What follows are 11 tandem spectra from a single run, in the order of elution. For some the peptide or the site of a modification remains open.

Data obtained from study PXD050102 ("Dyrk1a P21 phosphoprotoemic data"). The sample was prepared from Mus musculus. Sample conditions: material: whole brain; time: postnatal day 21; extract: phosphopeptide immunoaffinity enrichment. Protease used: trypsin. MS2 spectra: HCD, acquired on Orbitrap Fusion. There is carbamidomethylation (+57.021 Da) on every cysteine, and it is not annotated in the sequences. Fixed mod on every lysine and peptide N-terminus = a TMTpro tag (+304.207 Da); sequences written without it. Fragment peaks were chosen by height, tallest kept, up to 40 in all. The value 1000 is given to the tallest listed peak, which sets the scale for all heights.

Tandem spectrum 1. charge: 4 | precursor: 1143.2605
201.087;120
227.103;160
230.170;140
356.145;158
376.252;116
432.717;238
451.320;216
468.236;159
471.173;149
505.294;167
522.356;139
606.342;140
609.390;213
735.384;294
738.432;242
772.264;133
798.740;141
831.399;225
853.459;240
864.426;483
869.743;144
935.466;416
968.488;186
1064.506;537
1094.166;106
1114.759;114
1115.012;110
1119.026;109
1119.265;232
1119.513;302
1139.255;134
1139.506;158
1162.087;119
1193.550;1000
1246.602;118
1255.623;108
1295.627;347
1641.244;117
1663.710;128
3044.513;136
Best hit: AETEEAEEPEEDGEDNASGSASKHS[+79.9663]PTEDDESAK
ID confidence: 70%
Also possible: AETEEAEEPEEDGEDNASGSAS[+79.9663]KHSPTEDDESAK - 10%; AETEEAEEPEEDGEDNASGS[+79.9663]ASKHSPTEDDESAK - 10%; AETEEAEEPEEDGEDNAS[+79.9663]GSASKHSPTEDDESAK - 10%
The site of the modification is ambiguous.
Protein match: Microtubule-associated protein 1B (Map1b, P14873); Location: 943-976
Peaks accounted for for the leading candidate: EA internal at 201.087, EP internal at 227.103, EEP internal at 356.145, b1 at 376.252, y1 at 451.320, PEED internal at 471.173, b2 at 505.294, y2 at 522.356, b3 at 606.342, y3 at 609.390, b4 at 735.384, y4 at 738.432, y18+++ at 831.399, y5 at 853.459, b5 at 864.426, b6 at 935.466, y6 at 968.488, b7 at 1064.506, y17-H3PO4++ at 1162.087, b8 at 1193.550, y18++ at 1246.602, y9 at 1295.627, b12 at 1663.710

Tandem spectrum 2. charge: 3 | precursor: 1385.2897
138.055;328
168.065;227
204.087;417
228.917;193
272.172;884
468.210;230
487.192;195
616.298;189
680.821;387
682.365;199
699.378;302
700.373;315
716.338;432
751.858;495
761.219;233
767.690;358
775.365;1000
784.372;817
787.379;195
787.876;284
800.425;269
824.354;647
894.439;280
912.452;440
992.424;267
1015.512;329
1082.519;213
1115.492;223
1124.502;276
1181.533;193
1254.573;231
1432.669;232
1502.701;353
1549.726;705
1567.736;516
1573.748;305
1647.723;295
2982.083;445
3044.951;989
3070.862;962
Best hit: EGAHTSGASEEAAAGSSESGSTLQPPSADSTPDVNQS[+79.9663]PR
ID confidence: 70%
Also possible: EGAHTSGASEEAAAGSSESGSTLQPPSADST[+79.9663]PDVNQSPR - 10%; EGAHTSGASEEAAAGSSESGSTLQPPSADS[+79.9663]TPDVNQSPR - 5%; another sequence or form - 15%
The site of the modification is ambiguous.
Protein match: MAP kinase-activating death domain protein (Madd, A2AGQ4); Location: 119-157
Peaks accounted for for the leading candidate: y2 at 272.172, PPSAD internal at 468.210, b10++ at 616.298, b11++ at 680.821, y6-H3PO4 at 682.365, b4 at 699.378, b12++ at 716.338, b13++ at 751.858, y15-H3PO4++ at 775.365, b14++ at 787.379, b14++ iso1 at 787.876, b5 at 800.425, y15++ at 824.354, y8-H3PO4 at 894.439, y8 at 992.424, b8 at 1015.512, y10-H3PO4 at 1082.519, b22-H2O++ at 1124.502, b13 at 1502.701, y15-H3PO4 at 1549.726, b14 at 1573.748, y15 at 1647.723

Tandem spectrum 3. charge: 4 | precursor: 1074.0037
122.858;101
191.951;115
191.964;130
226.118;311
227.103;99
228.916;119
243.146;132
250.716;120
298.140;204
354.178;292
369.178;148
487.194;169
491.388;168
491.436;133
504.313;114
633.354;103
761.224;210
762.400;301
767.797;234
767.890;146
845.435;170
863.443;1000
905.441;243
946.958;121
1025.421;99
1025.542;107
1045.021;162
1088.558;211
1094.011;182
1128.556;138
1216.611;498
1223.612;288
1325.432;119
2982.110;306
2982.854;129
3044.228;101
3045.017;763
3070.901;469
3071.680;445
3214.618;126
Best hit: AQEETPQQPEAAAAVTT[+79.9663]PVTPAGHSHPETNS[+79.9663]NEK
ID confidence: 10%
Also possible: AQEETPQQPEAAAAVTTPVT[+79.9663]PAGHSHPETNS[+79.9663]NEK - 5%; AQEETPQQPEAAAAVTT[+79.9663]PVT[+79.9663]PAGHSHPETNSNEK - 5%; AQEETPQQPEAAAAVTTPVTPAGHS[+79.9663]HPETNS[+79.9663]NEK - 5%; another sequence or form - 75%
The site of the modification is ambiguous.
Peaks accounted for for the leading candidate: PAG internal at 226.118, PEA internal at 298.140, PQQ internal at 354.178, PEAA internal at 369.178, b2 at 504.313, b3 at 633.354, b4 at 762.400, b5-H2O at 845.435, b5 at 863.443, b7 at 1088.558, b8 at 1216.611

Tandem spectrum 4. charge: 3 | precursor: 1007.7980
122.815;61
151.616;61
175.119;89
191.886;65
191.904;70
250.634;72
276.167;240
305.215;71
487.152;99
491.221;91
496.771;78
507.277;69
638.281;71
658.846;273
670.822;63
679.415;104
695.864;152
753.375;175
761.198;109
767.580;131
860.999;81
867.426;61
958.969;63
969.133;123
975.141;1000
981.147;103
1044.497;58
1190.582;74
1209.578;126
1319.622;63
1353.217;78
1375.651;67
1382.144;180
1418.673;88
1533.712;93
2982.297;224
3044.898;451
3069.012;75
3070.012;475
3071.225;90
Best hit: SDISERPSVDDVESETGS[+79.9663]TGALETR
ID confidence: 35%
Also possible: SDISERPSVDDVESET[+79.9663]GSTGALETR - 20%; SDISERPSVDDVESETGST[+79.9663]GALETR - 15%; SDISERPSVDDVES[+79.9663]ETGSTGALETR - 15%
The site of the modification is ambiguous.
Peaks accounted for for the leading candidate: y1 at 175.119, y2 at 276.167, intact tag at 305.215, b6++ at 496.771, b2 at 507.277, b10++ at 695.864, b11++ at 753.375, b13++ at 867.426, prec-H3PO4+++ at 975.141, y20-H3PO4++ at 1044.497, y12-H3PO4 at 1190.582, y13-H3PO4 at 1319.622, y14-H3PO4 at 1418.673, y15-H3PO4 at 1533.712

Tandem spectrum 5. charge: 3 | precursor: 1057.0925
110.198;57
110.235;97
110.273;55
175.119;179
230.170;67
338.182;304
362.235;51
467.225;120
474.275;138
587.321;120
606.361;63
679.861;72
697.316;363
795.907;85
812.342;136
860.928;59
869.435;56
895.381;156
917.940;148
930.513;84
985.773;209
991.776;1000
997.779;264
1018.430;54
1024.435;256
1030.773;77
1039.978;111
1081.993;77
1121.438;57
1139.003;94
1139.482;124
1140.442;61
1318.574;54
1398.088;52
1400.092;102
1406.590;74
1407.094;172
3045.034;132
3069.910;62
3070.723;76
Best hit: GLMAGGRPEGQYS[+79.9663]EDEDT[+79.9663]DTEEYR
ID confidence: 99%
Also possible: none in contention
Modifications: phosphorylation on S13 and phosphorylation on T18; Matched intensity: 43%; Protein match: Chaperone Ric-8A (Ric8a, Q3TIR3); Location: 423-446
Peaks accounted for: y1 at 175.119, y2 at 338.182, b1 at 362.235, y3 at 467.225, b7++ at 474.275, b9++ at 587.321, b3 at 606.361, b11++ at 679.861, y5 at 697.316, b13-H3PO4++ at 795.907, y6 at 812.342, y7-H3PO4 at 895.381, b15-H3PO4++ at 917.940, b7-NH3 at 930.513, prec-H3PO4+++ at 1024.435, b17-H3PO4++ at 1039.978

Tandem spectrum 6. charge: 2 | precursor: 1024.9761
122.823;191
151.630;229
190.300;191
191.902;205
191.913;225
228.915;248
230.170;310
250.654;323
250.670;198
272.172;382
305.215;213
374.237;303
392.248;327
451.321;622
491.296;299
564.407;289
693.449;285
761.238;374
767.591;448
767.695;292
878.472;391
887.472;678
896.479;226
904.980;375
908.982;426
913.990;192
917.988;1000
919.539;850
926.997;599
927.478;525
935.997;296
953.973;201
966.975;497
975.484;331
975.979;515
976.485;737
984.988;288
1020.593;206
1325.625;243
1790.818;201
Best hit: SS[+79.9663]S[+79.9663]DTSTPEELK
ID confidence: 35%
Also possible: SSS[+79.9663]DT[+79.9663]STPEELK - 15%; SSS[+79.9663]DTS[+79.9663]TPEELK - 10%; SS[+79.9663]SDT[+79.9663]STPEELK - 10%; another sequence or form - 30%
The site of the modification is ambiguous.
Peaks accounted for for the leading candidate: intact tag at 305.215, b1 at 392.248, y1 at 451.321, y2 at 564.407, y3 at 693.449, y5 at 919.539, prec-H3PO4++ at 975.979, prec-H3PO4++ iso1 at 976.485, y6 at 1020.593

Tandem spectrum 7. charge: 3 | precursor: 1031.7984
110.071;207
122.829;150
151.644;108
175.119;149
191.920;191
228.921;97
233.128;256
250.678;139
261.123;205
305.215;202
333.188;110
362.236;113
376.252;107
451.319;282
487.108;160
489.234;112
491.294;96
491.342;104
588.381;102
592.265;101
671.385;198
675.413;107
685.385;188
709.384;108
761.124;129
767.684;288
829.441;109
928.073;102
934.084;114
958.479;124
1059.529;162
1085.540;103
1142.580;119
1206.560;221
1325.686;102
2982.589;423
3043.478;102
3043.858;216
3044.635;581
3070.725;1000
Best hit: GPPEGSETM[+15.9949]PYIDESPTM[+15.9949]S[+79.9663]PQLSAR
ID confidence: 80%
Also possible: GPPEGSETM[+15.9949]PYIDESPT[+79.9663]M[+15.9949]SPQLSAR - 5%; another sequence or form - 15%
The site of the modification is ambiguous.
Protein match: Active breakpoint cluster region-related protein (Abr, Q5SSL4); Location: 39-63
Peaks accounted for for the leading candidate: y1 at 175.119, intact tag at 305.215, y3 at 333.188, b1 at 362.236, PYID internal at 489.234, y10++ at 592.265, y6 at 671.385, b4 at 685.385, b6 at 829.441, b7 at 958.479, b8 at 1059.529, y10-H3PO4 at 1085.540, b9 at 1206.560

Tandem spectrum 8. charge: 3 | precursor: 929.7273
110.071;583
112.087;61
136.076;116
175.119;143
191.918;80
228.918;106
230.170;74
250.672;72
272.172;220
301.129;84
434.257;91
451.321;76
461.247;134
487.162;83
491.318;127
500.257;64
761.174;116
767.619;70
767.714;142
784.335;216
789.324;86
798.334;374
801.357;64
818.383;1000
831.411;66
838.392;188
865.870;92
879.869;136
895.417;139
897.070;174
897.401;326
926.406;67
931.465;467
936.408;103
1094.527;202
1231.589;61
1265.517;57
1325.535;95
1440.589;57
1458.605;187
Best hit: EMGTDGYS[+79.9663]DSEHYLPMEGQTR
ID confidence: 50%
Also possible: EMGTDGYSDS[+79.9663]EHYLPMEGQTR - 40%
The site of the modification is ambiguous.
Peaks accounted for for the leading candidate: imm(H) at 110.071, imm(R-NH3) at 112.087, imm(Y) at 136.076, y1 at 175.119, HY internal at 301.129, b1 at 434.257, y4 at 461.247, b12-H3PO4++ at 798.334, y7-NH3 at 801.357, y7 at 818.383, b5 at 838.392, b13-H3PO4++ at 879.869, b6 at 895.417, prec-H3PO4+++ at 897.070, prec-H3PO4+++ iso1 at 897.401, y16-H3PO4++ at 926.406, y8 at 931.465, b14-H3PO4++ at 936.408, y9 at 1094.527, y10 at 1231.589, b11-H3PO4 at 1458.605

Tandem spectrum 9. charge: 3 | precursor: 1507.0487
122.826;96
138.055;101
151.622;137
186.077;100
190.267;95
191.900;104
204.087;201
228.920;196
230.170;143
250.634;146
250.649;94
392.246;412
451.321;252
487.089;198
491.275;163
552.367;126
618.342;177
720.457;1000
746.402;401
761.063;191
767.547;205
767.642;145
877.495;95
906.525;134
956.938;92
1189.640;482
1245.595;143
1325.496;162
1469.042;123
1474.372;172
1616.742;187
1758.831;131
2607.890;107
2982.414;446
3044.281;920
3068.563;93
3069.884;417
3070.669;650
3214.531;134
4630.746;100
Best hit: SPEQPAESDT[+79.9663]PSELELSGHGPAAEASGAAGDPADADPATK
ID confidence: 20%
Also possible: SPEQPAESDTPSELELSGHGPAAEAS[+79.9663]GAAGDPADADPATK - 15%; SPEQPAESDTPSELELS[+79.9663]GHGPAAEASGAAGDPADADPATK - 10%; SPEQPAESDTPS[+79.9663]ELELSGHGPAAEASGAAGDPADADPATK - 10%; another sequence or form - 45%
The site of the modification is ambiguous.
Peaks accounted for for the leading candidate: b1 at 392.246, y1 at 451.321, y2 at 552.367, b3 at 618.342, y4 at 720.457, b4 at 746.402, y6 at 906.525, y9 at 1189.640, b9 at 1245.595, prec-H3PO4+++ at 1474.372, b31-H3PO4++ at 1616.742

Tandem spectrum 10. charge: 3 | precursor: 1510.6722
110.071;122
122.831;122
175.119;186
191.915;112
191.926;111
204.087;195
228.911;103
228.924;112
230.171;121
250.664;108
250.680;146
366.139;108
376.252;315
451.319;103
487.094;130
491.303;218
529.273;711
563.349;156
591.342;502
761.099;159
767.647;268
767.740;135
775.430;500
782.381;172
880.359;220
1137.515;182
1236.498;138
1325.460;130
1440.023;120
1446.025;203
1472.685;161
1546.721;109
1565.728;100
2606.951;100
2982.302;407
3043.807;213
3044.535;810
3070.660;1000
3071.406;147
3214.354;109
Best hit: ASQPSPPAQEAGYSTLAQSYT[+79.9663]PDHPSELPEEPSS[+79.9663]PQER
ID confidence: 15%
Also possible: ASQPSPPAQEAGYSTLAQSYTPDHPS[+79.9663]ELPEEPSS[+79.9663]PQER - 10%; ASQPSPPAQEAGYS[+79.9663]TLAQSYTPDHPSELPEEPSS[+79.9663]PQER - 10%; ASQPSPPAQEAGYSTLAQS[+79.9663]YTPDHPSELPEEPSS[+79.9663]PQER - 5%; another sequence or form - 60%
The site of the modification is ambiguous.
Peaks accounted for for the leading candidate: imm(H) at 110.071, y1 at 175.119, b1 at 376.252, y4 at 529.273, a3 at 563.349, b3 at 591.342, b5 at 775.430, y7-H3PO4 at 782.381, y7 at 880.359, y10-H3PO4 at 1137.515

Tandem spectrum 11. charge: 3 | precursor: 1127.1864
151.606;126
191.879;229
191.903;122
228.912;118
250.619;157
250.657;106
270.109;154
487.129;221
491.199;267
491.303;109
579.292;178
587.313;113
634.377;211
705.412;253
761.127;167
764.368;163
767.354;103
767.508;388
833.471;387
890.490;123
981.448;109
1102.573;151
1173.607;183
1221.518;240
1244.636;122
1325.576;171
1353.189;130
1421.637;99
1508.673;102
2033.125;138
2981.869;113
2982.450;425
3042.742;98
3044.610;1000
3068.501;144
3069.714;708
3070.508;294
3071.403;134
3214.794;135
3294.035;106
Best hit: ESLAQGPDAATADELSSLGS[+79.9663]DSEANGFAER
ID confidence: 45%
Also possible: ESLAQGPDAATADELSSLGSDS[+79.9663]EANGFAER - 40%; another sequence or form - 15%
The site of the modification is ambiguous.
Protein match: TBC1 domain family member 10A (Tbc1d10a, P58802); Location: 24-53
Peaks accounted for for the leading candidate: GPD internal at 270.109, y5 at 579.292, b3 at 634.377, b4 at 705.412, y7 at 764.368, b5 at 833.471, b6 at 890.490, b8 at 1102.573, b9 at 1173.607, y12-H3PO4 at 1221.518, b10 at 1244.636, y14-H3PO4 at 1421.637, y15-H3PO4 at 1508.673